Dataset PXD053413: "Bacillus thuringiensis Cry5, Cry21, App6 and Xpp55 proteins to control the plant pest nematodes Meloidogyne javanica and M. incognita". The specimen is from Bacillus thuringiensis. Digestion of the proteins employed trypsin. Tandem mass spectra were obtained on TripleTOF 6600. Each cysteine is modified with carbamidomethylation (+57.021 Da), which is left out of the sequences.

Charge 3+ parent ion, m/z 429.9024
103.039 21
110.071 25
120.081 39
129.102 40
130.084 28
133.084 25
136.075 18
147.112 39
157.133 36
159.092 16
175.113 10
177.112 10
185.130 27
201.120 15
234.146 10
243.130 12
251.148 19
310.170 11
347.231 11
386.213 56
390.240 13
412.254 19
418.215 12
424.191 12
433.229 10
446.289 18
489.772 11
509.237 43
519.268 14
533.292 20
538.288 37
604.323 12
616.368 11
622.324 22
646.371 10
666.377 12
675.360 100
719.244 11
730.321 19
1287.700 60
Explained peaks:
y1 +K 147.112
y2 +Y 310.170
y4 +DL 538.288
y5 +K 666.377
y6 2+ +L 390.240
b2 +HI 251.148
b4 +EE 509.237
b5 +L 622.324
b7 2+ +KD 433.229
b8 2+ +L 489.772
y1-H2O 129.102
parent 1287.700
imm H 110.071
imm Y 136.075
Shortlist:
#1 HIEELKDLYK (0.99)
Modified residues: none | Chemical formula: C59H94N14O18 | Monoisotopic mass: 1286.6871 Da | Explained intensity: 39% | Observed mass: 1286.685 Da | Residues the ladder does not order: H1-I2